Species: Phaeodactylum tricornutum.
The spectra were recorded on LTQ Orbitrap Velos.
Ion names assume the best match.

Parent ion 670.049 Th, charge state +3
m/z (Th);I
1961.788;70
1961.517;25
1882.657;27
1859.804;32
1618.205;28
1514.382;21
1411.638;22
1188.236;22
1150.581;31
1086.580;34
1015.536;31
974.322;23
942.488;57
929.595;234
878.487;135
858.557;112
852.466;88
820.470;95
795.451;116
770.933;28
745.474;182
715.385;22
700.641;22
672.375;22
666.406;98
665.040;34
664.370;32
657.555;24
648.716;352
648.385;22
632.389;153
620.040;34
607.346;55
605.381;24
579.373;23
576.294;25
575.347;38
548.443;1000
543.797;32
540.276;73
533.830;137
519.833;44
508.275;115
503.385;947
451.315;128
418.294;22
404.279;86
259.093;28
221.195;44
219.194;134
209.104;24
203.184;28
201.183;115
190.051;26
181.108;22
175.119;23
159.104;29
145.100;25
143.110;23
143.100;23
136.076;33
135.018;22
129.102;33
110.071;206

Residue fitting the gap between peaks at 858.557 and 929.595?
The separation is 71.038, consistent with alanine (A) at residue mass 71.037.

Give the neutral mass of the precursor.
Take the m/z, subtract 1.00728, multiply what remains by 3, and you get 2007.125 Da.

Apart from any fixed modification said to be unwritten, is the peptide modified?
Yes, this peptide has an iTRAQ 8-plex tag on the N-terminus, oxidation on M8 and an iTRAQ 8-plex tag on K12.

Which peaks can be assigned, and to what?
451.315: y1 +K[iTRAQ8plex] | 579.373: y2 +Q | 666.406: y3 +S | 795.451: y4 +E | 942.488: y5 +M[Oxidation] | 540.276: y6 2+ +H | 1150.581: y7 +A | 404.279: b1 +[iTRAQ8plex]-V | 632.389: b3 +LD | 745.474: b4 +L | 858.557: b5 +I | 929.595: b6 +A | 533.830: b7 2+ +H | 607.346: b8 2+ +M[Oxidation] | 715.385: b10 2+ +ES | 878.487: y5-CH4SO | 1015.536: y6-CH4SO | 508.275: y6-CH4SO 2+ | 1086.580: y7-CH4SO | 648.716: parent-CH4SO 3+ | 664.370: parent-NH3 3+ | 110.071: imm H

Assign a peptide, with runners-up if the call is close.
#1 [iTRAQ8plex]-VLDLIAHM[Oxidation]ESQK[iTRAQ8plex] - 99%

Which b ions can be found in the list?
b1, b3, b4, b5, b6, b7, b8 and b10.

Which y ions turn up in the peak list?
y1, y2, y3, y4, y5, y6 and y7.